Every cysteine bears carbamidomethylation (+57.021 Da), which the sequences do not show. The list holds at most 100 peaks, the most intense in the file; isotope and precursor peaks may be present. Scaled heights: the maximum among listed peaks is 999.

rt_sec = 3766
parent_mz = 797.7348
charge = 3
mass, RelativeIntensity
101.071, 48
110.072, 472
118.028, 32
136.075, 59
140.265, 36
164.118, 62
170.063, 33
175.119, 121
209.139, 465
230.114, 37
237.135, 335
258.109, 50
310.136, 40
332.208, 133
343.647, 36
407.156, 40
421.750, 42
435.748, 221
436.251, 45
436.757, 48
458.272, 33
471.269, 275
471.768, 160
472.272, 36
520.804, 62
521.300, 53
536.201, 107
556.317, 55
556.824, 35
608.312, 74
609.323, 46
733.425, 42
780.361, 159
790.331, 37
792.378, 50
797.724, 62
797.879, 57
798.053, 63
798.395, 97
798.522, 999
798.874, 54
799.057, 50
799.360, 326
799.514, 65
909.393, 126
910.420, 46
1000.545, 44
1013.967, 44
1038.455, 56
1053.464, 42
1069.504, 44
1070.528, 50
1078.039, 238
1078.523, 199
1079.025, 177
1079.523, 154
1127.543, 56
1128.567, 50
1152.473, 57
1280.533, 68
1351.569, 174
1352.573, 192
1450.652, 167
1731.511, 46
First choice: HVLGLVNHAVAQNEEGDAAYQR (99%)
PTMs: none
Mass error: +4.1 ppm
Explained intensity: 58%
Bonds covered: 13 of 21
Protein's organism: Homo sapiens
Precursor neutral mass: 2390.183 Da
Residues whose order the peaks leave open: L3-N7, G16-D17, A18-Q21
Marked peaks: 101.07 = immonium Q | 110.07 = immonium H | 136.08 = immonium Y | 175.12 = y1 | 209.14 = a2 | 237.14 = b2 | 258.11 = int(DAA) | 332.21 = b3-H2O | 435.75 = b8^2+ | 436.25 = b8^2+ M+1 | 471.27 = b9^2+ | 471.77 = b9^2+ M+1 | 472.27 = b9^2+ M+2 | 520.80 = b10^2+ | 556.32 = b11^2+ | 556.82 = b11^2+ M+1 | 608.31 = y5 | 733.43 = b7 | 780.36 = y7 | 797.72 = parent^3+ | 798.05 = parent^3+ M+1 | 798.40 = parent^3+ M+2 | 909.39 = y8 | 1038.46 = y9 | 1069.50 = y20-NH3^2+ | 1078.04 = y20^2+ | 1127.54 = y21^2+ | 1152.47 = y10 | 1280.53 = y11 | 1351.57 = y12 | 1352.57 = y12 M+1 | 1450.65 = y13

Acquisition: Sample: Homo sapiens. The peptide ions were fragmented by HCD.